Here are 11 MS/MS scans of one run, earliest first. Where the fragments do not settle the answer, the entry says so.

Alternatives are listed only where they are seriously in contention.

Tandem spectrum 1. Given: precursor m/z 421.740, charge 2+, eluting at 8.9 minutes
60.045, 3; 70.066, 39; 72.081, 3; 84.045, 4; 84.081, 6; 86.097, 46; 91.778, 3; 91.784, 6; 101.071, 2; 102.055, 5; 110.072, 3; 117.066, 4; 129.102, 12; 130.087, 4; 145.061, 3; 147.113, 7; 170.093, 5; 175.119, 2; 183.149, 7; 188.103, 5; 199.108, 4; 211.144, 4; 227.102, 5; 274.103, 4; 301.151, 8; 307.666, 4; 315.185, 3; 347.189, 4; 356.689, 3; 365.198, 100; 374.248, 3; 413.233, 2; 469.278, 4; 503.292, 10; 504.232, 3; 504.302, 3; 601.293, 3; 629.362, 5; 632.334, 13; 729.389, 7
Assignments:
mz,ion
147.113,y1 +K
374.248,y3 +AR
503.292,y4 +E
632.334,y5 +E
729.389,y6 +P
365.198,y6^2
211.144,b2 +LP
129.102,y1-18
130.087,y1-17
307.666,y5-18^2
356.689,y6-17^2
183.149,a2
413.233,parent-17^2
199.108,int PE-28
227.102,int PE
70.066,Imm-P
84.045,Imm-E-18
84.081,Imm-K-17
86.097,Imm-L/I
102.055,Imm-E
Match: LPEEARK
Reliability: 0.85
Alternatives: none
Theoretical neutral mass: 841.4658 Da | Residues the ladder does not order: A5-R6

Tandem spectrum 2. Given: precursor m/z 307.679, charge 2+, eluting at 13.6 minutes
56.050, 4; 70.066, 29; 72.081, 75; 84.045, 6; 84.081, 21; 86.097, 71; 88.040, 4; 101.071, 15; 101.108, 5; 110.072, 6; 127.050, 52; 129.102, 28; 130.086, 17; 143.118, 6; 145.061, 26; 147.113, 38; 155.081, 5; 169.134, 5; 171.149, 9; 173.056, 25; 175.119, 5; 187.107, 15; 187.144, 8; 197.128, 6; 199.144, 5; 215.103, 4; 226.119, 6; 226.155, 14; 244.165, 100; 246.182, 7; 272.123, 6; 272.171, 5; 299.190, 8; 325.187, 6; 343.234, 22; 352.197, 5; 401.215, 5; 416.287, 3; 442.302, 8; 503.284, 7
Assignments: no ion series assigned
Match: no peptide assigned

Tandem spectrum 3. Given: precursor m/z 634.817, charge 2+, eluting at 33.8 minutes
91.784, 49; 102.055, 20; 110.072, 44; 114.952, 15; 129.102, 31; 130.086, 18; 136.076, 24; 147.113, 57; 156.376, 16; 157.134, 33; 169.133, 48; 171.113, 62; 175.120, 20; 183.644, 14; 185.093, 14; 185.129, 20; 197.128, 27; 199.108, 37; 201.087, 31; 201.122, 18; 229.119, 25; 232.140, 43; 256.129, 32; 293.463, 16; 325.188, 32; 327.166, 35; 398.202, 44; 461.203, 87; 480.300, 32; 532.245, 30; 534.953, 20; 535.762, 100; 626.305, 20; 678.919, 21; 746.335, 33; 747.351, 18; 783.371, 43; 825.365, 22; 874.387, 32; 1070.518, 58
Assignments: no ion series assigned
Match: unidentified

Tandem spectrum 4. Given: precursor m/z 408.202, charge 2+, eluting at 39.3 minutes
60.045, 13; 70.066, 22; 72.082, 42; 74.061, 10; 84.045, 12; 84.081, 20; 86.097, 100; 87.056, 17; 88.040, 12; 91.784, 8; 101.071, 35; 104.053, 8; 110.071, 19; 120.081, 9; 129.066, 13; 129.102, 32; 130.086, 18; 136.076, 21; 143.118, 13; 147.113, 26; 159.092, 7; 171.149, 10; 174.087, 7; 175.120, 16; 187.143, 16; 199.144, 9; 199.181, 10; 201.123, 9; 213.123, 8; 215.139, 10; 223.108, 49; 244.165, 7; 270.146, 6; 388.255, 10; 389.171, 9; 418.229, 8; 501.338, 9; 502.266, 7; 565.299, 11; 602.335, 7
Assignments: no ion series assigned
Match: no peptide assigned

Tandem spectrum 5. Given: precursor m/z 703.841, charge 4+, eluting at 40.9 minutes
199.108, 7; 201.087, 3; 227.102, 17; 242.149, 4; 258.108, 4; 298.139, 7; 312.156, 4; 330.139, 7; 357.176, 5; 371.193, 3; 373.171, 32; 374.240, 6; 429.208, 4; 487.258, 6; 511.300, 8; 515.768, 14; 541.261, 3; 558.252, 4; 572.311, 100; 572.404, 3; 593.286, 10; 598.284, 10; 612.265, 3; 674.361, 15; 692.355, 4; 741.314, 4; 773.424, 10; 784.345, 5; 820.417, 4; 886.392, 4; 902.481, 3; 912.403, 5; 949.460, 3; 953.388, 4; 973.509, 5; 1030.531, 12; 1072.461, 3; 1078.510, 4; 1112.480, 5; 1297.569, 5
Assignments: no ion series assigned
Match: no reliable match

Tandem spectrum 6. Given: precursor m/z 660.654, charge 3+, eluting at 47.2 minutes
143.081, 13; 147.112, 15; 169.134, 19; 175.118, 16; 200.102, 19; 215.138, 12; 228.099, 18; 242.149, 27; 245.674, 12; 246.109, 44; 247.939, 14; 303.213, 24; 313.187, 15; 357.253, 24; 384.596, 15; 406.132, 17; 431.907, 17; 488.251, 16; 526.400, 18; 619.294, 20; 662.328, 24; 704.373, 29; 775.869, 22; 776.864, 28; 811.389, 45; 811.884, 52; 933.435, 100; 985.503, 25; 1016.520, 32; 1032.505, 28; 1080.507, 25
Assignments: no ion series assigned
Match: no peptide assigned

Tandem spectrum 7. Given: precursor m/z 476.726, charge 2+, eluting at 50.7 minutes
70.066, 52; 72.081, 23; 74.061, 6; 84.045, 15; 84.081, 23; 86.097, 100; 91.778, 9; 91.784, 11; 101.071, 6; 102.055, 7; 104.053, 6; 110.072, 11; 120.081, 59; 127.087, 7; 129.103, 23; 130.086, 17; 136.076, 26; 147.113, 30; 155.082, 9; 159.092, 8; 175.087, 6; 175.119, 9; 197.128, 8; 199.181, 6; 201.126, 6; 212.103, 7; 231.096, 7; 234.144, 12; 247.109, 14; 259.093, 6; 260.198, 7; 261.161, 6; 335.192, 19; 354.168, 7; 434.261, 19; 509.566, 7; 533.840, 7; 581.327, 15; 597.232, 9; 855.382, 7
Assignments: no ion series assigned
Match: unassigned

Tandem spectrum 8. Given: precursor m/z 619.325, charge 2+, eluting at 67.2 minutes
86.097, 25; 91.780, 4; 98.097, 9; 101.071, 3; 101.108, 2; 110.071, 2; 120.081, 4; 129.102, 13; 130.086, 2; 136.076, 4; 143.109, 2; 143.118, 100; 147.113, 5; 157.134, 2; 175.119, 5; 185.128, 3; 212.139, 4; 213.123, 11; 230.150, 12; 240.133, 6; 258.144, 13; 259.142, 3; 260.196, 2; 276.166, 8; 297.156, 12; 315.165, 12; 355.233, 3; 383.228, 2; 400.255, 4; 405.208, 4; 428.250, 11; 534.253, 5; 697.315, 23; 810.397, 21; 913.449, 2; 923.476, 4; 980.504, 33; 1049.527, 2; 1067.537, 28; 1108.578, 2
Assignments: no ion series assigned
Match: no peptide assigned

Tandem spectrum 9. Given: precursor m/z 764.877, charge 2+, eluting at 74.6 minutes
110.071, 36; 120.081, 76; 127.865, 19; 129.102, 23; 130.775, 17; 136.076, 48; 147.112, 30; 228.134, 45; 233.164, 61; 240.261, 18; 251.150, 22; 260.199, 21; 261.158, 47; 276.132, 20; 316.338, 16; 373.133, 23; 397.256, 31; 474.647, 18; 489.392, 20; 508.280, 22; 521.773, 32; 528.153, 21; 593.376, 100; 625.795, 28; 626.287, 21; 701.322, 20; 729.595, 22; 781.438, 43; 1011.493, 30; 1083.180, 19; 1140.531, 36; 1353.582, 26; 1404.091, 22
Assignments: no ion series assigned
Match: none found

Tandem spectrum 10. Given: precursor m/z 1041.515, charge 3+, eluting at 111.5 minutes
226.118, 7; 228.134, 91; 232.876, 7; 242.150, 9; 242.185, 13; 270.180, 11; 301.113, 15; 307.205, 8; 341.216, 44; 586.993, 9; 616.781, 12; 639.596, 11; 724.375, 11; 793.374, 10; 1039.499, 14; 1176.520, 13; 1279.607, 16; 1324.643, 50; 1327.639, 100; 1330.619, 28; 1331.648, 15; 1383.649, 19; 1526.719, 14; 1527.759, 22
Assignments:
mz,ion
1324.643,y11
1327.639,y22^2
228.134,b2 +NI
341.216,b3 +I
226.118,int QP
242.150,int IQ
Match: NIIQPPSC[+57.0215]VLHYYNVPLC[+57.0215]VTEETFTK
Reliability: 0.60
Alternatives: none

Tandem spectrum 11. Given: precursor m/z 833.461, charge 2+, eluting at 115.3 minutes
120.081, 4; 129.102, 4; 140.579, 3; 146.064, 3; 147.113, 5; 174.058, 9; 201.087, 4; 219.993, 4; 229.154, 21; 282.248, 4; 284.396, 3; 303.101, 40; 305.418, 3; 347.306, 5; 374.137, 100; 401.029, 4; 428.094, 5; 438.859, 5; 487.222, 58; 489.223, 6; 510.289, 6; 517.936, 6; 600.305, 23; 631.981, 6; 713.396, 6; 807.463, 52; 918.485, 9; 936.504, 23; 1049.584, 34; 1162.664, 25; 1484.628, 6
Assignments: no ion series assigned
Match: no confident match

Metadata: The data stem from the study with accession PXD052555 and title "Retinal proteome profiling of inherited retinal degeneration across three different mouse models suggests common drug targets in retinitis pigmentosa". Organism: Mus musculus. Sample conditions: material: retina; genotype: wild type; health: healthy; time: postnatal day 38; setting: dark rearing to postnatal day 28, then cyclic light rearing for 9 days; sex: male. The protease here was trypsin. Instrument = Q Exactive; fragmentation = HCD.